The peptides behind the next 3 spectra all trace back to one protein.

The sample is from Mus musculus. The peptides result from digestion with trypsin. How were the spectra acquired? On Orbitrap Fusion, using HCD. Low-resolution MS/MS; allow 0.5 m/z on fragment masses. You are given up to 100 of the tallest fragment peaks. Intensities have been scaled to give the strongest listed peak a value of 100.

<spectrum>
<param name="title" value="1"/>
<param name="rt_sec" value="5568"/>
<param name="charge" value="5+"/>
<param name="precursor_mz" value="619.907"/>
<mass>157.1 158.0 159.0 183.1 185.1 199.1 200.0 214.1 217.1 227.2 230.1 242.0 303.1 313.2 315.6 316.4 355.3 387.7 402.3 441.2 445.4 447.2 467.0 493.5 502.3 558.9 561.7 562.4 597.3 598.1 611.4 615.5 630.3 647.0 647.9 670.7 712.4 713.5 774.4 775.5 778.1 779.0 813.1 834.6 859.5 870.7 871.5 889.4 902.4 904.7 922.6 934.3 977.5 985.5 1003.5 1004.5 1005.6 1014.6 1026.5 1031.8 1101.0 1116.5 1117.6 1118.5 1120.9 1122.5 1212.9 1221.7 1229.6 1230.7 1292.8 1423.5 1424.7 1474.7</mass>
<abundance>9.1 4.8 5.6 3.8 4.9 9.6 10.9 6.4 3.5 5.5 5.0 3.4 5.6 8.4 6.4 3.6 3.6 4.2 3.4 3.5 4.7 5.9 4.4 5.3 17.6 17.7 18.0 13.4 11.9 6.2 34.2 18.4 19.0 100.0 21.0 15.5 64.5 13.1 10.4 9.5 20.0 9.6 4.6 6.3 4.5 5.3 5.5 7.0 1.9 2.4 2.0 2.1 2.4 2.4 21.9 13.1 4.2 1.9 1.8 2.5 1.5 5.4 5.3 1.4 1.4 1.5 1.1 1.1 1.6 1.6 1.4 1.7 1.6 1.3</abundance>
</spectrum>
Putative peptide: TDHSTTIDHNVAMMLAQLINDGSPMVRK 99%
Peak labels: y2 (303.1), y3 (402.3), y5 (630.3), y5(2+) (315.6), y7 (774.4), y7(2+) (387.7), y8 (889.4), y8(2+) (445.4), y9 (1003.5), y9(2+) (502.3), y10 (1116.5), y10(2+) (558.9), y11 (1229.6), y11(2+) (615.5), b2 (217.1), b4 (441.2), b10 (1122.5), b10(2+) (561.7), b11(2+) (611.4), b12(2+) (647.0), b13(2+) (712.4), b14(2+) (778.1), b15(2+) (834.6), y9-H2O (985.5), b2-H2O (199.1), b2-NH3 (200.0), b6-H2O(2+) (313.2), y9 13C (1004.5), y11 13C (1230.7)

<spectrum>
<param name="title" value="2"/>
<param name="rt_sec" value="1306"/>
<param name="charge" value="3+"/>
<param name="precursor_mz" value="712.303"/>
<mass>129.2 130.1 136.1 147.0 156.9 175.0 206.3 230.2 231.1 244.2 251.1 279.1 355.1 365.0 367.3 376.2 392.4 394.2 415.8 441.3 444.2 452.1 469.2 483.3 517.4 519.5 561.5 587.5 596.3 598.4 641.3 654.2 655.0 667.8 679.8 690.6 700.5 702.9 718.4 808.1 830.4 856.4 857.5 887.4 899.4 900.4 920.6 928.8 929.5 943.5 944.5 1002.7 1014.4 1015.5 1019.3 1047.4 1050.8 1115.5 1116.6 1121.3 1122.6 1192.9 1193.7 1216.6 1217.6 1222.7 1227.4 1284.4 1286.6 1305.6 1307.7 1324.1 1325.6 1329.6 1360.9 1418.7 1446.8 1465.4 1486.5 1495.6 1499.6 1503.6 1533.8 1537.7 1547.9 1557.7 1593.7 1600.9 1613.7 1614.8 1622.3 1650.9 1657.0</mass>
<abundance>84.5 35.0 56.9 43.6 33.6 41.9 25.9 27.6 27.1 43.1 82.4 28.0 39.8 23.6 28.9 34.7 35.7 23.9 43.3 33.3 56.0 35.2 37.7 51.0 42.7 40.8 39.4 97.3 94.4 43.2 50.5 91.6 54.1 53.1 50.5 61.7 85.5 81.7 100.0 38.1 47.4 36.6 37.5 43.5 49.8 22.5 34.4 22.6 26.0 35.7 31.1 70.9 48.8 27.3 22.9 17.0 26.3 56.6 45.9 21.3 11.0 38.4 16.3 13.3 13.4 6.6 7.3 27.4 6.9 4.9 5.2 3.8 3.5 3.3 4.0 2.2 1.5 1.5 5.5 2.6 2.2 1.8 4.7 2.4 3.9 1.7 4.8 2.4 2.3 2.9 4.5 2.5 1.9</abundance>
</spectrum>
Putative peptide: MFDKGPDQTTDDADDAAGHK 99%
Peak labels: y1 (147.0), y5 (483.3), y6 (598.4), y9 (899.4), y10 (1014.4), y11 (1115.5), y12 (1216.6), y16 (1613.7), y18(2+) (928.8), y19(2+) (1002.7), b2 (279.1), b10(2+) (561.5), b14 (1537.7), y1-H2O (129.2), b3-H2O (376.2), a2 (251.1), b3 or y4-H2O (394.2), y9 13C (900.4), y10 13C (1015.5), y11 13C (1116.6), y16 13C (1614.8)

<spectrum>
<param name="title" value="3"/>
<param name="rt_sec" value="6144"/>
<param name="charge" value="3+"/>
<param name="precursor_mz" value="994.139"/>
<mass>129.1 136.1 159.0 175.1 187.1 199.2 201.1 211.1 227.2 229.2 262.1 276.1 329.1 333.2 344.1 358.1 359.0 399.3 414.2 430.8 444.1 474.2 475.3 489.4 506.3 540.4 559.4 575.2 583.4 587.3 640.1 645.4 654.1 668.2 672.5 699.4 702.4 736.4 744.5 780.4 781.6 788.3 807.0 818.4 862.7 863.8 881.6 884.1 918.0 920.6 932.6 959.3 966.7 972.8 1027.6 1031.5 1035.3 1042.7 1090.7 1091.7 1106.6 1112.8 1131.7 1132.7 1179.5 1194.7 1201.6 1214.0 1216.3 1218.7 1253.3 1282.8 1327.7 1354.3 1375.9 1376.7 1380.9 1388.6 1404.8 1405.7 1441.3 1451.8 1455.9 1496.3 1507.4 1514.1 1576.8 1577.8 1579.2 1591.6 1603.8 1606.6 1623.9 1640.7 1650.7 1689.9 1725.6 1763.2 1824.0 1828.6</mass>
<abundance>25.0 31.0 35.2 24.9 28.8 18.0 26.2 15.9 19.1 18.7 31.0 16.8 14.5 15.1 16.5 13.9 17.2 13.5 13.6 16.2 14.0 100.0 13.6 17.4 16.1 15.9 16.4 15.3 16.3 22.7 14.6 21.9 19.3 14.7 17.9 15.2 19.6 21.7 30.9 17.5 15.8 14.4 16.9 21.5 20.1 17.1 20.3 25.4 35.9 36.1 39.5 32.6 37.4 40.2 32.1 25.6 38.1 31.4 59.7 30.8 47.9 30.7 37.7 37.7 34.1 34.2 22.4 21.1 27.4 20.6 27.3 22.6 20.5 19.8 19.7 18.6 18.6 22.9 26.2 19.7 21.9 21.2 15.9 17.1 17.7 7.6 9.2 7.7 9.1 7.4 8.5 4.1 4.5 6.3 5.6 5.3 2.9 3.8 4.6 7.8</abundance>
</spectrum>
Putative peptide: NFADLEKNPEM(ox)VTAWQGLSDMLPTTR 98%
Peak labels: y1 (175.1), y2 (276.1), y4 (474.2), y5 (587.3), y8 (920.6), y10 (1090.7), y11 (1218.7), y12 (1404.8), b2 (262.1), b3 (333.2), b7 (818.4), b8 (932.6), b6-H2O (672.5), b13-H2O(2+) (744.5), y14 or b14 (1576.8), imm W (159.0), y4 13C (475.3), y10 13C (1091.7), y12 13C (1405.7)

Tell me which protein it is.
Regulatory-associated protein of mTOR (Rptor, Q8K4Q0).

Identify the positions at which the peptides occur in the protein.
TDHSTTIDHNVAMMLAQLINDGSPMVRK (634-661), MFDKGPDQTTDDADDAAGHK (929-948), NFADLEKNPEMVTAWQGLSDMLPTTR (1098-1123).

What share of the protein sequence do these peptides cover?
74 of 1335 residues, which is 6%.